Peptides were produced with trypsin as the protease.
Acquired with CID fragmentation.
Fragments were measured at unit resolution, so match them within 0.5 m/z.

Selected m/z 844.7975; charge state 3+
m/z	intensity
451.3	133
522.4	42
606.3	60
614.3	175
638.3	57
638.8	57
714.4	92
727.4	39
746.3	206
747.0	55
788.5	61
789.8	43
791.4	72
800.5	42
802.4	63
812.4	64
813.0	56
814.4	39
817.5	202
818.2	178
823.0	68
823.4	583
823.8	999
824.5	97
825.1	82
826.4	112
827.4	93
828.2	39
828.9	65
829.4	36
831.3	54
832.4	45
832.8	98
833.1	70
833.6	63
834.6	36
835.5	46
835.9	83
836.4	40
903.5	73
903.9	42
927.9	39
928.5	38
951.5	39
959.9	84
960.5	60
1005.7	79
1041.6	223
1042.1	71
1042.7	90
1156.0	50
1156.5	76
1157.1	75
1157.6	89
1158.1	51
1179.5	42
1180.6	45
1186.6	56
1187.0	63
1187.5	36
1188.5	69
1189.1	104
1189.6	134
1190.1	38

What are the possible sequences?
[TMTpro]-EFM[Oxidation]K[TMTpro]DTDSINLYK[TMTpro] (prob. 0.99)

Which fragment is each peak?
451.3 is y(1) | 614.3 is y(2) | 727.4 is y(3) | 746.3 is b(7) 2+ | 789.8 is b(8) 2+ | 823.4 is y(4)-H2O | 959.9 is b(11) 2+ | 1041.6 is y(6) or b(12) 2+ | 1156.5 is y(7)

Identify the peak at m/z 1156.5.
The identity of the m/z 1156.5 peak is y(7): the last 7 residues (DSINLYK), charge 1+.

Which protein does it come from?
Exportin-1 (XPO1, O14980), residues 443 to 455.